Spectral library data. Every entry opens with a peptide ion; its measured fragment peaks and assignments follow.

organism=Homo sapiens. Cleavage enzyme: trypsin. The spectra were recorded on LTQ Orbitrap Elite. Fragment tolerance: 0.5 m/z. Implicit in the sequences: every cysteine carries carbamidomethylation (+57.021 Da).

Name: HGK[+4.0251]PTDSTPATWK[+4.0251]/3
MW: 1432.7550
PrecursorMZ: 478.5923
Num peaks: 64
151.08 5 y1
155.17 3
181.05 4
185.21 7
195.22 5 b2
197.20 4
199.12 7
201.21 3
208.21 2
212.95 3
215.09 3
226.86 5
235.20 5
239.99 3
243.06 4
244.08 4
246.26 3
249.26 10
264.25 11
265.10 6
277.33 7
282.30 8
303.56 18
304.31 6
310.10 8
320.56 16 b6(2+)
364.27 12 b7(2+)
385.48 14
392.22 16
396.62 26
405.86 12 b8-H2O(2+)
411.09 18
414.98 13 b8(2+)
460.34 99
461.48 62
464.15 13
466.77 65
469.43 100
470.27 56
472.29 42
541.16 7
549.34 7 b11(2+)
577.72 15
587.85 18
588.54 11
595.48 16
606.50 39 y5
607.30 9
611.38 9 y11-H2O(2+)
649.23 13 y12(2+)
679.25 20
680.32 10
711.60 5
713.38 8
728.54 4
729.38 11
731.41 8
755.52 4
773.32 4
794.61 11 y7
795.58 3 y7 M+1
821.84 4
823.40 3
828.63 3
Posterior probability: 0.98

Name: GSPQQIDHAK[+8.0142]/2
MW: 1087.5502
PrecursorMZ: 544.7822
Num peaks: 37
226.09 2
234.24 3
251.09 9
252.24 2
352.25 2
363.20 4 y3
415.43 2 y7-H2O(2+)
464.02 6
467.79 4 b9(2+)
472.92 93 y8(2+)
488.32 6
512.85 8
522.87 6
526.22 8
527.07 26
528.16 5
535.19 23
536.02 100 parent-H2O(2+)
591.25 1
592.24 1
593.25 2
595.93 1
599.97 1
633.08 1
719.42 5 y6
720.46 2 y6 M+1
737.57 2
820.74 1
836.62 2
837.56 2
838.53 14
839.50 3
847.78 1
935.48 1
944.62 1
945.50 1
952.75 1
Posterior probability: 0.99

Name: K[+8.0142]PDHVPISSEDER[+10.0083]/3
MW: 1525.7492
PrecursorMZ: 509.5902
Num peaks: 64
170.98 3
181.12 2
183.22 3
185.01 5
187.19 2
201.09 2
209.24 2
211.01 2
212.13 2
215.06 2
228.18 1
230.15 2
234.12 1
235.26 1
237.04 1
242.09 2
243.03 2
248.14 2
249.96 2
268.09 5
298.20 3
313.11 3
314.12 18 y2
327.16 3
341.60 7
384.25 8
398.59 18 b7(2+)
421.52 6
430.60 13
471.84 56 y8(2+)
477.79 19
482.34 16
486.55 11
491.42 29
492.30 24
497.82 16
500.34 100
567.22 9
569.77 27
585.34 31 b5
586.32 62
607.54 35 b11(2+)
621.77 96
642.27 9
645.32 7 y5
656.67 5
663.32 7
696.23 6
731.30 2
732.31 21 y6
733.34 7 y6 M+1
771.51 3
777.40 4
782.42 3
789.54 3
802.57 3
803.61 2
816.36 3
860.58 3
881.48 3
882.37 2
903.44 2
942.48 4 y8
943.48 1 y8 M+1
Posterior probability: 0.99

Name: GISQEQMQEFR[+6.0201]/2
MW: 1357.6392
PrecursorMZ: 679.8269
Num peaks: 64
241.98 3
243.16 2
277.12 3
328.04 6
340.08 4
342.10 4
357.12 3
358.04 3
370.31 3
413.34 3
428.17 3
452.13 4
453.06 7
457.18 13 y3
466.31 4
501.46 20
542.06 26
548.01 12
565.87 12
574.50 14
579.04 13
585.31 16 y4
586.22 14
594.75 36 y9(2+)
647.32 17
652.36 31
658.34 16
661.43 39
662.75 66
666.97 19
670.28 100
716.34 13 y5
727.74 7
739.36 7
740.37 6
748.17 9
754.61 35
756.37 9 b7-H2O
781.54 8
798.59 10
835.94 15
844.43 16 y6
845.38 5 y6 M+1
860.10 6
861.61 16
885.62 6
888.32 6
902.32 8 b8
910.59 7
912.33 4
917.30 5
932.92 8
969.50 6
970.43 4
973.38 11 y7
995.71 8
996.50 4
1031.29 3 b9
1080.40 2
1094.49 6
1095.66 5
1116.63 6
1178.64 3 b10
1188.49 3 y9
Posterior probability: 0.99